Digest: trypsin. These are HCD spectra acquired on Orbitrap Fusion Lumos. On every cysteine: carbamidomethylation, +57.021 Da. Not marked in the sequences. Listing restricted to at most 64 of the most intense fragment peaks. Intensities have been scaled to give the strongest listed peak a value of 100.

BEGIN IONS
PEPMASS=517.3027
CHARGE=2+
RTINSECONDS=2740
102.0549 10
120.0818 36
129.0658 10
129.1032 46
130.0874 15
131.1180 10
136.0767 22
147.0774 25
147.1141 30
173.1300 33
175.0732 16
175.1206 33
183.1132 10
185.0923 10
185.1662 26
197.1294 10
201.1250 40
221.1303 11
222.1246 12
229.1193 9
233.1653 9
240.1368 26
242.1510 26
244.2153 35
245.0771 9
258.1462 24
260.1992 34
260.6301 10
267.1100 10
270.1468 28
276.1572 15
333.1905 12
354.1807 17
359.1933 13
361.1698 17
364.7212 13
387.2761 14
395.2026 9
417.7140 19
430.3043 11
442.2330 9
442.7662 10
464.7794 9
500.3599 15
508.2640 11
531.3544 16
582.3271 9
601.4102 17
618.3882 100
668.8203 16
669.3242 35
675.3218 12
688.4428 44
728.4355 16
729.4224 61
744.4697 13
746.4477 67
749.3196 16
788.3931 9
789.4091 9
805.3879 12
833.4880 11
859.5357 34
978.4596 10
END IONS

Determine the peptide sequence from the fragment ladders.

The precursor m/z of 517.3027 at charge 2+ translates to a neutral mass of 1032.591 Da.

y series, read from the C-terminus, starting from water plus a proton (19.018):
y1 147.1141: +128.0963 = K
y2 260.1992: +113.0851 = L/I
y4 430.3043: +170.1051 = a gap that fits A + V, or G + L/I (order open)
y5 531.3544: +101.0501 = T
y6 618.3882: +87.0338 = S
y7 746.4477: +128.0595 = Q
y8 859.5357: +113.0880 = L/I
The whole peptide (MH+) lies 174.06 above the last y ion, matching maybe S + S

These steps get as far as (174.06 Da)LQST(170.1051 Da)LK, leaving the gaps open. Any L could be I.

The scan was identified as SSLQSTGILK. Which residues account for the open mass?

174.06 = SS (calculated 174.064)
170.1051 = GI (calculated 170.106)
Calculated mass 1032.582 Da; observed 1032.591 Da.

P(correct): 99%
Marked peaks:
- y1-H2O, 129.1032
- y1-NH3, 130.0874
- a2, 147.0774
- y1, 147.1141
- b2, 175.0732
- y2, 260.1992
- b3-H2O, 270.1468
- int STGI, 359.1933
- y7-H2O++, 364.7212
- y4, 430.3043
- y9-H2O++, 464.7794
- y5, 531.3544
- y6, 618.3882
- y7-H2O, 728.4355
- y7-NH3, 729.4224
- y7, 746.4477
- y8, 859.5357